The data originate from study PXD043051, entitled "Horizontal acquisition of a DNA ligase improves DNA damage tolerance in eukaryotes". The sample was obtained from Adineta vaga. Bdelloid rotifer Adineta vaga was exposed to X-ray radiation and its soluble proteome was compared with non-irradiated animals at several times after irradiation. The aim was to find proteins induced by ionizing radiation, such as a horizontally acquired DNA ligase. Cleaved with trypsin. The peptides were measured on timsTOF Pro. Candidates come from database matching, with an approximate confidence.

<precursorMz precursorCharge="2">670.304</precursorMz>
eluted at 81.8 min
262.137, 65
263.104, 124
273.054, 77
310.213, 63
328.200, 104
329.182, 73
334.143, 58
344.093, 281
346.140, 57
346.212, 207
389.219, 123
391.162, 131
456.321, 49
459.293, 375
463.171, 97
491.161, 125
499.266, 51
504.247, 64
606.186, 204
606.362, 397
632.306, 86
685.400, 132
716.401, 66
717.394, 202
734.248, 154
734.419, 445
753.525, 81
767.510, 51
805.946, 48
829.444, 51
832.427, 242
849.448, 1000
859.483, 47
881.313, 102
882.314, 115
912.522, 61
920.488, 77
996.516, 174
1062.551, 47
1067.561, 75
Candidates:
#1 C(+39.99)EAFDQFLQAK 0.75
Measured neutral mass: 1338.593 Da
Assignments: 263.104 is internal-FD | 273.054 is b2 | 328.200 is y3-H2O | 329.182 is y3-NH3 | 334.143 is internal-AFD | 344.093 is b3 | 346.212 is y3 | 389.219 is internal-QFL | 391.162 is internal-FDQ | 459.293 is y4 | 491.161 is b4 | 504.247 is internal-DQFL | 606.186 is b5 | 606.362 is y5 | 717.394 is y6-NH3 | 734.248 is b6 | 734.419 is y6 | 832.427 is y7-NH3 | 849.448 is y7 | 881.313 is b7 | 996.516 is y8 | 1067.561 is y9